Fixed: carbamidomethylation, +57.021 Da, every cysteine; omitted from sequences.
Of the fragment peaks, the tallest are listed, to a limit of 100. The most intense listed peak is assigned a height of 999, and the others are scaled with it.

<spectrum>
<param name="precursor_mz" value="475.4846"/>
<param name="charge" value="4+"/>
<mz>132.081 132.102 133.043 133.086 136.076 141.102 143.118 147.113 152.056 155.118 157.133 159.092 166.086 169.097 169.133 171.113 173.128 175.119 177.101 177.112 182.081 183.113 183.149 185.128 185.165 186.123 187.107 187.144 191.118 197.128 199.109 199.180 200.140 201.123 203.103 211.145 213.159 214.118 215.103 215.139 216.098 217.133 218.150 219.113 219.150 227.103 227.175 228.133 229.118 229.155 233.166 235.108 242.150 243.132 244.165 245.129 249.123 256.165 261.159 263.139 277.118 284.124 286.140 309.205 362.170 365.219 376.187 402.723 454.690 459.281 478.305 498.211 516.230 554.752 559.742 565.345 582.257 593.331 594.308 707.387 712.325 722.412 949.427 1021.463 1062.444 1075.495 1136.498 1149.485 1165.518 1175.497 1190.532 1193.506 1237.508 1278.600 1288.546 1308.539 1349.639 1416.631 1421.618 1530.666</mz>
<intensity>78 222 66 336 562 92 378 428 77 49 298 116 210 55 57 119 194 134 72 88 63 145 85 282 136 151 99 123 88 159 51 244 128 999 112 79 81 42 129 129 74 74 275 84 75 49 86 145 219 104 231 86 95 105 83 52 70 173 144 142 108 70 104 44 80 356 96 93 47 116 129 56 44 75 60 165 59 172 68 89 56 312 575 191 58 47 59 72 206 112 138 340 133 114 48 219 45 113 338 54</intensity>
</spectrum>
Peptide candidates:
1) LAALNPESNTSGLDIFAK and a calcium ion in place of two protons (+37.947 Da), position not fixed by the fragments | 90%
Protein: Chloride intracellular channel protein 1 (Clic1, Q9Z1Q5)
Fragment assignments: {"y1": 147.113, "a2": 157.133, "y3^2+": 183.113, "b2": 185.128, "y2-H2O": 200.140, "y2-NH3": 201.123, "y2": 218.150, "b3": 256.165, "internal GLD": 286.140, "y3": 365.219, "internal DIF": 376.187, "y4": 478.305, "y5": 593.331, "b11": 1136.498, "a12": 1165.518, "b12-H2O": 1175.497, "b12": 1193.506, "y13": 1416.631, "b14": 1421.618, "y14": 1530.666}

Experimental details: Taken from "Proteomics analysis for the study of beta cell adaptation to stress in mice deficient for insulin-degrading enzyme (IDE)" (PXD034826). This one is from Mus musculus. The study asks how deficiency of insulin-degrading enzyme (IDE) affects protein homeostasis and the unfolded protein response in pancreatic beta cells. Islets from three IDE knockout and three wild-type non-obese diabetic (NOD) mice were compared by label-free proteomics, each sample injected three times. The peptides result from digestion with trypsin. These spectra were measured on timsTOF. Charge deconvolution was applied to those fragments whose charge was readable.